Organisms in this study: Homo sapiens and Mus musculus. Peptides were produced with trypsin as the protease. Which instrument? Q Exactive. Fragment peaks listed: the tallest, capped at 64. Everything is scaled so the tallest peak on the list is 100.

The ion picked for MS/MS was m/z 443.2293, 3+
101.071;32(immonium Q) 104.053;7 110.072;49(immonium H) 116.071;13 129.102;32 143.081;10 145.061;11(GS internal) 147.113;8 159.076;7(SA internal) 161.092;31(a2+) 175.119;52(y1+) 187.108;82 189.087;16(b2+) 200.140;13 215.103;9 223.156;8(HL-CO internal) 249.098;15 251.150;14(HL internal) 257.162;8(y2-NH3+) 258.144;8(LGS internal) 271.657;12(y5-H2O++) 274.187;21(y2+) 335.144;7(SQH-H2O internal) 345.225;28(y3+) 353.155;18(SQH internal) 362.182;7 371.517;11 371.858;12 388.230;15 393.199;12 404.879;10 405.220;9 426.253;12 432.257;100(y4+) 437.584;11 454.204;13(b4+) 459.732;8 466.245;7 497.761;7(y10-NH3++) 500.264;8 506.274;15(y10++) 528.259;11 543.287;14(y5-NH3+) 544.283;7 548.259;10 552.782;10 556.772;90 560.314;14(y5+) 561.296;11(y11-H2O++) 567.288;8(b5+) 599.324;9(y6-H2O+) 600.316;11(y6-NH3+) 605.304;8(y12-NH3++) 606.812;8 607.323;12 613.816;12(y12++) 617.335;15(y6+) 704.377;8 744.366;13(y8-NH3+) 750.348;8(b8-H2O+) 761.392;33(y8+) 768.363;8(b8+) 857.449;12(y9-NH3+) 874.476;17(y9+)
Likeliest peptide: TSQHLGSGQSAVR (confident, 99%)
Calculated mass: 1326.6640 Da; Precursor error: +1.5 ppm; Share of listed intensity explained: 58%; Bond coverage: 11 of 12; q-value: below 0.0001; Protein: Protein TANC1 (TANC1, Q9C0D5); Protein's organism: Homo sapiens; Observed mass: 1326.666 Da; Stretches of unproven order: G6-S7